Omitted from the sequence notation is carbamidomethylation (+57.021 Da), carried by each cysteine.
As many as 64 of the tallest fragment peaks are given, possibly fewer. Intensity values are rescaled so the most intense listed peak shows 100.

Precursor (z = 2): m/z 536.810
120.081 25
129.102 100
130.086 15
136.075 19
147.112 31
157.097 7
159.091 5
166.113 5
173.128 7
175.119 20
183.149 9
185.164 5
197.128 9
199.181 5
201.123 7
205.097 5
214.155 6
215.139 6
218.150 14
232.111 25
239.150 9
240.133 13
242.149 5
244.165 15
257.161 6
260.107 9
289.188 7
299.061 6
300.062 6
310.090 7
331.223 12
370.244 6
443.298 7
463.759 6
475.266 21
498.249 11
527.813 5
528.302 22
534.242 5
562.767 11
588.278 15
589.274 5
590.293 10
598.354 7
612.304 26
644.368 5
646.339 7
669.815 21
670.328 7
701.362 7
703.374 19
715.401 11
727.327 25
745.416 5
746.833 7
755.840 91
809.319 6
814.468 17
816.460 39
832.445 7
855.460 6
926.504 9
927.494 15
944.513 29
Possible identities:
1. KQILDWAAK - 0.99
Mods: none
Molecular formula: C50H81N13O13
Calculated mass: 1071.6077 Da
Intensity explained: 43%
Backbone bonds with an ion: 8 of 8
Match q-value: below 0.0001
Species: Cricetulus griseus
Identified fragments: 129.102 y1-H2O, 130.086 y1-NH3, 147.112 y1, 159.091 immonium W, 201.123 y2-NH3, 218.150 y2, 239.150 b2-H2O, 240.133 b2-NH3, 257.161 b2, 289.188 y3, 370.244 b3, 463.759 b8²⁺, 475.266 y4, 528.302 precursor-NH3²⁺, 590.293 y5, 598.354 b5, 703.374 y6, 816.460 y7, 926.504 b8, 927.494 y8-NH3, 944.513 y8

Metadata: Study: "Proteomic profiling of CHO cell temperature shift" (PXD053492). Sample: Cricetulus griseus. The sample: strain: CHO-K1 (monoclonal antibody producing); material: cells; medium: SFM-II; treatment: temperature shift to 31 °C. Proteolytic enzyme: trypsin. Instrument used: Orbitrap Eclipse. Fragmentation used: HCD.